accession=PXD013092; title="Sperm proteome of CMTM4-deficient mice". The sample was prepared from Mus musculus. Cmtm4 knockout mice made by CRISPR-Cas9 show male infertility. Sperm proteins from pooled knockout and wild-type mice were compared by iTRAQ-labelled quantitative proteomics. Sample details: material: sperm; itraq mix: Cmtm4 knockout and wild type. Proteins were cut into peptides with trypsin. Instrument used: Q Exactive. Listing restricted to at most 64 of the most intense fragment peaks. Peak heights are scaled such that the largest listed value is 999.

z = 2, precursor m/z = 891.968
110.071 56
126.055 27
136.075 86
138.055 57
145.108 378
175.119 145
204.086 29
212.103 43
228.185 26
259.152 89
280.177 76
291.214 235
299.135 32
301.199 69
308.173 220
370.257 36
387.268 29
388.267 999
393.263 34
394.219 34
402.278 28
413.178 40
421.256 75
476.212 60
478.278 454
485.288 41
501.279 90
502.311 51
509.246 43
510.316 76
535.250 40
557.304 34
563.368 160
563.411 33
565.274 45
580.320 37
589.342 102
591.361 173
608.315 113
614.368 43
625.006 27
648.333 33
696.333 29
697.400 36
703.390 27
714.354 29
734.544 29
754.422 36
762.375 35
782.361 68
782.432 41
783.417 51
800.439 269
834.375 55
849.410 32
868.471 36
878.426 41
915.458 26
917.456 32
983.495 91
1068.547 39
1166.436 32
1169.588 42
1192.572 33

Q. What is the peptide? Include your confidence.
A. [+144.1021]-YLGLYNDPNSNPK[+144.1021]
Confidence: 99%

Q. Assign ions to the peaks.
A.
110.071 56 ?
126.055 27 ?
136.075 86 Y immonium
138.055 57 ?
145.108 378 tag ion
175.119 145 ?
204.086 29 ?
212.103 43 internal PN
228.185 26 ?
259.152 89 ?
280.177 76 a1
291.214 235 y1
299.135 32 internal PNS
301.199 69 ?
308.173 220 b1
370.257 36 y2-H2O
387.268 29 ?
388.267 999 y2
393.263 34 a2
394.219 34 ?
402.278 28 ?
413.178 40 internal PNSN
421.256 75 b2
476.212 60 ?
478.278 454 b3
485.288 41 y3-NH3
501.279 90 ?
502.311 51 y3
509.246 43 ?
510.316 76 ?
535.250 40 ?
557.304 34 ?
563.368 160 a4
563.411 33 ?
565.274 45 ?
580.320 37 ?
589.342 102 y4
591.361 173 b4
608.315 113 ?
614.368 43 ?
625.006 27 ?
648.333 33 ?
696.333 29 ?
697.400 36 ?
703.390 27 y5
714.354 29 ?
734.544 29 ?
754.422 36 b5
762.375 35 ?
782.361 68 ?
782.432 41 y6-H2O
783.417 51 y6-NH3
800.439 269 y6
834.375 55 ?
849.410 32 ?
868.471 36 b6
878.426 41 ?
915.458 26 y7
917.456 32 ?
983.495 91 b7
1068.547 39 ?
1166.436 32 ?
1169.588 42 ?
1192.572 33 y9